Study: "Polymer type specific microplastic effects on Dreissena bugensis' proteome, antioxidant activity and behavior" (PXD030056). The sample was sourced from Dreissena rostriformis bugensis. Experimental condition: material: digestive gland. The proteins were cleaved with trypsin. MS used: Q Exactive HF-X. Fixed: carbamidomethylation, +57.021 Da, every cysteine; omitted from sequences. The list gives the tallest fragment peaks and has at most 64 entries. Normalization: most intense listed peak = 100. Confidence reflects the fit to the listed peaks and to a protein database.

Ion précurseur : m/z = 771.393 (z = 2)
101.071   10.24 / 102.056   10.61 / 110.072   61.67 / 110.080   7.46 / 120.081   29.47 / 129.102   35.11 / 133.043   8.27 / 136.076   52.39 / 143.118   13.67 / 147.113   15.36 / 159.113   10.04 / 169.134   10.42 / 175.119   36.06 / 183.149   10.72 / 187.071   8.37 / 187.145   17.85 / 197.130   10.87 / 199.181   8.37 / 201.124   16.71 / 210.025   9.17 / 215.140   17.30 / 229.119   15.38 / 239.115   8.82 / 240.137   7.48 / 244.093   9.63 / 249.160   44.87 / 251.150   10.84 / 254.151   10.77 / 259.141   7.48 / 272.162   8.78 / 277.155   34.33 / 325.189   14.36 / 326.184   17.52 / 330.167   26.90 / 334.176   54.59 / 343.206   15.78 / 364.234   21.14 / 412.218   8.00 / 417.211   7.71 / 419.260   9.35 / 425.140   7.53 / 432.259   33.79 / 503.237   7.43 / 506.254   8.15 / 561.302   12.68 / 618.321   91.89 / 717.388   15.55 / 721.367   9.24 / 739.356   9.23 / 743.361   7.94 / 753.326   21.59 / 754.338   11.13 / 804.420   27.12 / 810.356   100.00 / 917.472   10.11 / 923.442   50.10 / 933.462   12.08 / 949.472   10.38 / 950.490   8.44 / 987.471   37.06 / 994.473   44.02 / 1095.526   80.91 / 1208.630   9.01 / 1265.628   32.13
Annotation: 175.12 [y(1)+], 343.21 [y(3)+], 503.24 [y(4)+], 753.33 [y(6)+], 810.36 [y(7)+], 923.44 [y(8)+], 994.47 [y(9)+], 1095.53 [y(10)+], 1265.63 [y(12)+], 277.16 [b(2)+], 334.18 [b(3)+], 326.18 [y(3)-NH3+], 259.14 [b(2)-H2O+], 249.16 [a(2)+], 187.15 [IT-CO internal], 197.13 [IT-H2O internal], 215.14 [IT internal], 254.15 [GIT-H2O internal], 272.16 [GIT internal], 133.04 [Imm-C(cam)], 136.08 [Imm-Y]
Rank 1: LYGITAIGSYCPAR
Probability: 99%
Modified residues: only the fixed ones
Chemical formula: C69H108N18O20S
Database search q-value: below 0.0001
From protein: Nidogen (DPMN_084882, A0A9D3YFC8)